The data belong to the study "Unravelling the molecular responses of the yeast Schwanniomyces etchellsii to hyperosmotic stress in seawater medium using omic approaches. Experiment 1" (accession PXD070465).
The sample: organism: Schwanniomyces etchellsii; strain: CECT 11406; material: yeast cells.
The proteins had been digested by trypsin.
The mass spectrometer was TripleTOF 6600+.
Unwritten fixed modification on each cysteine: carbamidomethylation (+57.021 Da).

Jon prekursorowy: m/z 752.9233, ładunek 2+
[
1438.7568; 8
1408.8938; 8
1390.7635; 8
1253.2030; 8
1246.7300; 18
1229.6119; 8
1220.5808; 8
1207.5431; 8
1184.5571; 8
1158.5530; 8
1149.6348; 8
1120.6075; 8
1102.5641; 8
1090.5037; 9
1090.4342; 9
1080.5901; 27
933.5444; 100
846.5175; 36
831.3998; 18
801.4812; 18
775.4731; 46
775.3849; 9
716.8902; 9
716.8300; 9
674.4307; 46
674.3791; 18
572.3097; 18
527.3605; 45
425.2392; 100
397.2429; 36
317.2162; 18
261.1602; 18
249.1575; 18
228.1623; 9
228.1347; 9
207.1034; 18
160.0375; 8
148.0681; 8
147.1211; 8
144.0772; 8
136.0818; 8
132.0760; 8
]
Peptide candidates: {"[-17.0265]-QSLLFSATFPLAVK": "99%"}
Modified residues: cyclisation to pyroglutamate on the N-terminus | Chemical formula: C73H113N15O19 | Monoisotopic mass: 1503.8337 Da | Precursor error: -1.1 ppm | Backbone bonds with an ion: 7 of 13
Fragment matches:
261.1602,internal-LF
317.2162,y3
397.2429,a4
425.2392,b4
527.3605,y5
572.3097,b5
674.4307,y6
775.4731,y7
846.5175,y8
933.5444,y9
1080.5901,y10